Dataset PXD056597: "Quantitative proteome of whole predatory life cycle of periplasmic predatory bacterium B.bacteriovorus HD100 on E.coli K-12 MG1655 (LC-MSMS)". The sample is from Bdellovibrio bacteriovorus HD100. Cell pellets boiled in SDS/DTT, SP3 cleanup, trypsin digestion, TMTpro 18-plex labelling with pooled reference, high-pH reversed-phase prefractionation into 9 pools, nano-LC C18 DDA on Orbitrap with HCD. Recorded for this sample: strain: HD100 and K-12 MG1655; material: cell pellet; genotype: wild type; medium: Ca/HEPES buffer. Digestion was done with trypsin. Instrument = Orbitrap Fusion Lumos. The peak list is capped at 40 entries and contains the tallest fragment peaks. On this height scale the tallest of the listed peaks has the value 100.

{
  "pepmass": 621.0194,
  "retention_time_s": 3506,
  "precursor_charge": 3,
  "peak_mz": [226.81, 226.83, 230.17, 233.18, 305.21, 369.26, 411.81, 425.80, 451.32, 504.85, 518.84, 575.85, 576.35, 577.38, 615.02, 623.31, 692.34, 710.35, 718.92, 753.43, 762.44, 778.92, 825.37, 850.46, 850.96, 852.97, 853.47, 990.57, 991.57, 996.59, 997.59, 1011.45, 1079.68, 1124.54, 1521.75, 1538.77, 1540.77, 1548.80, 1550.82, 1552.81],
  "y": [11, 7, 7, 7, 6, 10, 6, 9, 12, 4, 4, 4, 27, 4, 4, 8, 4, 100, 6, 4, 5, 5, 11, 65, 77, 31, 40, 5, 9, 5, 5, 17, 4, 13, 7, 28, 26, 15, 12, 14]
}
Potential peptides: {"(+304.21)-K(+304.21)IWDSPTSYR": "firm"}
Mods: a TMTpro tag on the N-terminus and a TMTpro tag on K1
Molecular formula: C73[13C]14H135N17[15N]4O23
Theoretical neutral mass: 1860.0391 Da
Error: -1.5 ppm
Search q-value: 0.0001
Source protein: UDP-3-O-acyl-N-acetylglucosamine deacetylase (lpxC, Q6MKC0)
Position in protein: 271-280
Residues whose order the peaks leave open: P6-T7, Y9-R10
Explained peaks: {"intact tag": 305.21, "b1^2": 369.26, "b2^2": 425.80, "b3^2": 518.84, "b4^2": 576.35, "precursor-H2O^3": 615.02, "y5": 623.31, "y6-H2O": 692.34, "y6": 710.35, "b7^2": 718.92, "b8-H2O^2": 753.43, "b8^2": 762.44, "y7": 825.37, "y8": 1011.45, "y9": 1124.54}